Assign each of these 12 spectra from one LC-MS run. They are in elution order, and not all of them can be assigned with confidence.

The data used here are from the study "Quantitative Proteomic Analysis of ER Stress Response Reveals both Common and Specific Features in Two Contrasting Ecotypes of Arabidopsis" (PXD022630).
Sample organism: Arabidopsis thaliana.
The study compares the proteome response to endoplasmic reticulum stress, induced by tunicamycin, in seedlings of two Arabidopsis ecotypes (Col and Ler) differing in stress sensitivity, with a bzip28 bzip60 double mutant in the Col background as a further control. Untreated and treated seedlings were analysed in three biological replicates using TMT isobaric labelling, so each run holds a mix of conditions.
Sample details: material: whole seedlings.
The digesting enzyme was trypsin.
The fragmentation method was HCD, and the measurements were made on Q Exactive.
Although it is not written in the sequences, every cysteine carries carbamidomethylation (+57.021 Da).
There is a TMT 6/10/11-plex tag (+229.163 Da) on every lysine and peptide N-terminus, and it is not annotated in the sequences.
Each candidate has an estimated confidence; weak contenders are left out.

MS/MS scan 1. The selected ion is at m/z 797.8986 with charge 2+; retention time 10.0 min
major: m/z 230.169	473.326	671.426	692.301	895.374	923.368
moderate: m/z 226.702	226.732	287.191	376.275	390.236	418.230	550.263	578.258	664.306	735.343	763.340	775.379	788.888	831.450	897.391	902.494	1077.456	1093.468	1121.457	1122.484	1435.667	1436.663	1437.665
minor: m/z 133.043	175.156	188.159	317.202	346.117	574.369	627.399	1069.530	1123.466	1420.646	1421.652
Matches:
#1 GMCNACPTPK at M+1 [0.99]
Peak labels: y2 (473.326), tag ion (230.169), b6 (923.368), y4 (671.426), b4 (692.301), a6 (895.374), b5 (763.340), a5 (735.343), b8 (1121.457), b1 (287.191), a2 (390.236), b2 (418.230), y5 (831.450), y1 (376.275), a4 (664.306), b3 (578.258), a3 (550.263), a8 (1093.468), p-17(2+) (788.888), y6 (902.494), imm. C(cam) (133.043), y3 (574.369), internal-CNA (346.117)

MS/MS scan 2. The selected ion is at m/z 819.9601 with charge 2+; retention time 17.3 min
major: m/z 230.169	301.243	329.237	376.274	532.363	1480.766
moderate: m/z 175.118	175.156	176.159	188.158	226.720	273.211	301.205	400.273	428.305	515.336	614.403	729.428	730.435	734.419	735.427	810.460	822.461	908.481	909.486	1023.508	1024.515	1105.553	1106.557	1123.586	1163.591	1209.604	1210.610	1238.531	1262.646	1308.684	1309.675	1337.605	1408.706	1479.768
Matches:
#1 VVSVDSSSDGVK at M+2 [0.99]
Peak labels: tag ion (230.169), y3 (532.363), b1 (329.237), y1 (376.274), a1 (301.243), b5 iso1 (730.435), b2 (428.305), b5 (729.428), b9 iso1 (1106.557), y7 iso1 (909.486), y10 iso1 (1210.610), b3 (515.336), y11 iso1 (1309.675), y7 (908.481), y8 iso1 (1024.515), b9 (1105.553), y10 (1209.604), y8 (1023.508), b4 (614.403), y5 iso1 (735.427), y5 (734.419), y11 (1308.684)

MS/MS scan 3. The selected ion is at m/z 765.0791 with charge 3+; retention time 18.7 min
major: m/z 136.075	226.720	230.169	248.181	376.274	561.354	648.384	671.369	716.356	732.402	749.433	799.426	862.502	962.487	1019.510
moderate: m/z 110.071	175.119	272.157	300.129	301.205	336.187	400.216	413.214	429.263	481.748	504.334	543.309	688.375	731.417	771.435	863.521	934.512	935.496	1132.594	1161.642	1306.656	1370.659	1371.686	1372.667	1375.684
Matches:
#1 AQNQQYGLGGNALTSGQK [0.99]
Peak labels: y5 (749.433), tag ion (230.169), y5-17 (732.402), y3 (561.354), b5 (799.426), b7 (1019.510), y4 (648.384), y1 (376.274), imm. Y (136.075), b6 (962.487), b4 (671.369), b3 (543.309), b8 (1132.594), y2 (504.334), internal-GGNA (300.129), b2 (429.263), y5-18 (731.417), internal-NALT (400.216), b1 (301.205), a5 (771.435), y10 (1161.642)

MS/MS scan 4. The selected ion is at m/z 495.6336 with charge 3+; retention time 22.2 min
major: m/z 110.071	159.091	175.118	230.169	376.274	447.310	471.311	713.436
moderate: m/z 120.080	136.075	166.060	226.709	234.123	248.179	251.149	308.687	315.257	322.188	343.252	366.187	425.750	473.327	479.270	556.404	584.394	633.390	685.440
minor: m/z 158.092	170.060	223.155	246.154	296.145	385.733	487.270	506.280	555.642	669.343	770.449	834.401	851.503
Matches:
#1 IQIEHWAK at M+2 [0.99]
Peak labels: imm. H (110.071), b4 (713.436), b2 (471.311), y2 (447.310), tag ion (230.169), y1 (376.274), imm. W (159.091), y3 (633.390), b3 (584.394), b1 (343.252), b5(2+) (425.750), a4 (685.440), a3 (556.404), a1 (315.257), y3-17(2+) (308.687), y4 (770.449)

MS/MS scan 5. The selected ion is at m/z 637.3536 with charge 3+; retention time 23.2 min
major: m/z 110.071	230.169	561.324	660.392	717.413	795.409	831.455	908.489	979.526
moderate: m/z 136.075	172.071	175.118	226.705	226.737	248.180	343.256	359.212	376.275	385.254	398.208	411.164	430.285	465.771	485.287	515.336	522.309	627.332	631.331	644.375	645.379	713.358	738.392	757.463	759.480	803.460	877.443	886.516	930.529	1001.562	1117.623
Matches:
#1 TVMVGNVALGSEHPIR at M+1 [0.99]
Peak labels: b6 (831.455), y7 (795.409), b3 (561.324), b5 (717.413), tag ion (230.169), y8 (908.489), y9 (979.526), imm. H (110.071), b4 (660.392), b2 (430.285), y4 (522.309), y1 (175.118), a6 (803.460), y3 (385.254), y6 (738.392), b7 (930.529), y7(2+) (398.208), b8 (1001.562), internal-GSEH (411.164), internal-GN (172.071)

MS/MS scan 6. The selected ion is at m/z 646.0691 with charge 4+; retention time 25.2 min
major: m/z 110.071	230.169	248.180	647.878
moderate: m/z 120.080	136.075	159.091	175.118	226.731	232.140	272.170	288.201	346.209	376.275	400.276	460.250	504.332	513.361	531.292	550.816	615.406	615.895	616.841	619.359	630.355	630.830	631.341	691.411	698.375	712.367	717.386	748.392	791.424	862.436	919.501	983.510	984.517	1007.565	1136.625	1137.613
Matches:
#1 IGPGHYEPPN(deam)GSQNWSVAVEGR [0.75]
#2 IGPGHYEPPNGSQN(deam)WSVAVEGR [0.05]
#3 anything else [0.20]
Peak labels (best match): tag ion (230.169), imm. H (110.071), imm. W (159.091), imm. Y (136.075), y1 (175.118), y7 (717.386), b7 (983.510), y6 (630.355), y2 (232.140), y5 (531.292), b2 (400.276), b5(2+) (346.209), b5 (691.411), y4 (460.250)

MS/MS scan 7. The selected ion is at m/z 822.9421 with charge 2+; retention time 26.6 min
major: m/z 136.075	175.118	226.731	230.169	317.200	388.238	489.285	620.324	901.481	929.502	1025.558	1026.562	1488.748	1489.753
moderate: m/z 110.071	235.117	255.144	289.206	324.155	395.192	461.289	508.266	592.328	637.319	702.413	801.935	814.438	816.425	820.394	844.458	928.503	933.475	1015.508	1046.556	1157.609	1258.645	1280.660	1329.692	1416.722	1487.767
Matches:
#1 SATMPPEALEITR [0.99]
Peak labels: tag ion (230.169), b3 (489.285), b4 (620.324), y1 (175.118), y9 (1025.558), b1 (317.200), b2 (388.238), a4 (592.328), internal-PPEAL (508.266), internal-PPE (324.155), y6 (702.413), internal-PPEA (395.192), a1 (289.206), y8 (928.503), internal-PPEALE (637.319), a3 (461.289)

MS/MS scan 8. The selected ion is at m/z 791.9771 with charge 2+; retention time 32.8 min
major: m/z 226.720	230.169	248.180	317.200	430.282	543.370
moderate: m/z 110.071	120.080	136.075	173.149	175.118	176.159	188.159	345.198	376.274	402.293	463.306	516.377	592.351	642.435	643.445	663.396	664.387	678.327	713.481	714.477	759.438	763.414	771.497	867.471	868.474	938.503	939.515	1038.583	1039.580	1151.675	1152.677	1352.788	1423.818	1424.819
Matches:
#1 SIIVAGFAESK at M+3 [0.99]
Peak labels: tag ion (230.169), b2 (430.282), b3 (543.370), b1 (317.200), y1 (376.274), y7 iso1 (939.515), y2 (463.306), b4 iso1 (643.445), y6 iso1 (868.474), b4 (642.435), a2 (402.293), y7 (938.503), b5 iso1 (714.477), y4 (663.396), b5 (713.481), y6 (867.471), y3 (592.351), imm. F (120.080)

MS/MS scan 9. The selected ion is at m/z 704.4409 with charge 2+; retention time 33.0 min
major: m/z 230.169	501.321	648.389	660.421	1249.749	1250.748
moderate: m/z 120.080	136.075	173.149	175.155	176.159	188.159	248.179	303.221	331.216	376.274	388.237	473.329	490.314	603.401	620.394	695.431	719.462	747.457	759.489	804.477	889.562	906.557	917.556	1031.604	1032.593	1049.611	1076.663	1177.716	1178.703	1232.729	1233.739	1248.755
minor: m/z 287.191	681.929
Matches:
#1 TGLFVGLNK at M+1 [0.99]
Peak labels: tag ion (230.169), b4 (648.389), y4 (660.421), b3 (501.321), y1 (376.274), b5 (747.457), y5 (759.489), y2 (490.314), b2 (388.237), a3 (473.329), b6 (804.477), y6 (906.557), b1 (331.216), a4 (620.394), b7 (917.556), imm. F (120.080), y8 (1076.663), y3 (603.401), a1 (303.221), p-17(2+) (695.431), b8 (1031.604), b8 iso1 (1032.593), a5 (719.462), a7 (889.562)

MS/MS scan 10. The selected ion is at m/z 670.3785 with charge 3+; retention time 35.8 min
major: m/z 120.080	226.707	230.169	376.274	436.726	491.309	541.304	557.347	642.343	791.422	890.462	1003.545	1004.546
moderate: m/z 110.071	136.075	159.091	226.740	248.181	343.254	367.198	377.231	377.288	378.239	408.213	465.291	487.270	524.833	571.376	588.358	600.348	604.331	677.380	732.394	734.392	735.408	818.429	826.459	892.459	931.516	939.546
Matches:
#1 NM(ox)LQTGLIVGGWDK at M+3 [0.99]
Peak labels: y1 (376.274), tag ion (230.169), b6 (890.462), y5 (791.422), b7 iso1 (1004.546), y2 (491.309), b7 (1003.545), y4 (734.392), b3 (604.331), imm. W (159.091), b6-64 (826.459), b4 (732.394), b7-64 (939.546), y3 (677.380), y4 iso1 (735.408)

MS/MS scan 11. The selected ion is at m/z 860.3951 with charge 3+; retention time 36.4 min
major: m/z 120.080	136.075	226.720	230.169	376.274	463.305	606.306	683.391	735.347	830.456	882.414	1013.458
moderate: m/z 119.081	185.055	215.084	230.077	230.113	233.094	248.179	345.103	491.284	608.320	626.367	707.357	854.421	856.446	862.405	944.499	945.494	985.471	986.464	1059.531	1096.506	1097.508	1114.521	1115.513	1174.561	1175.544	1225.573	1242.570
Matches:
#1 FNDEFMTQYDNN(deam)FGYSK [0.55]
#2 FNDEFMTQYDN(deam)NFGYSK [0.45]
Peak labels (best match): b4 (735.347), b5 (882.414), y4 (683.391), imm. F (120.080), y2 (463.305), imm. Y (136.075), b3 (606.306), tag ion (230.169), y1 (376.274), y5 (830.456), b6 (1013.458), a5 (854.421), y3 (626.367), internal-TQ (230.113), y6 (945.494), y8 (1174.561), b7-17 (1097.508), b7 iso1 (1115.513), b8 (1242.570), y7 (1059.531), b7 (1114.521), internal-ND (230.077), internal-MT-18 (215.084), internal-MT (233.094), y8 iso1 (1175.544), a6 iso1 (986.464), b7-18 (1096.506), a4 (707.357), internal-DNN(deam) (345.103), a6 (985.471), b2 (491.284)

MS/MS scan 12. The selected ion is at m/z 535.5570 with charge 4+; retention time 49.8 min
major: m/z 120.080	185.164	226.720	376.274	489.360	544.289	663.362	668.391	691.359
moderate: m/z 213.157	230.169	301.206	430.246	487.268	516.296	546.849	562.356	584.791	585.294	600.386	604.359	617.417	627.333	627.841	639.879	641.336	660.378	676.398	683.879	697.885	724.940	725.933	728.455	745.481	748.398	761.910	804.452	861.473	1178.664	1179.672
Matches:
#1 AEGGFLGADVILQQLK, carrying a sodium ion in place of a proton (+21.982 Da) at an undetermined site [0.90]
Peak labels: imm. F (120.080), y10(2+) (668.391), b4 (544.289), y1 (376.274), b5 (691.359), a5 (663.362), internal-VI-28 (185.164), y2 (489.360), tag ion (230.169), y3 (617.417), internal-VI (213.157), y8(2+) (604.359), y4-17 (728.455), b7 (861.473), y11(2+) (724.940), y4 (745.481), y9(2+) (639.879), a4 (516.296), y3-17 (600.386), b2 (430.246), b3 (487.268), b1 (301.206), b6 (804.452)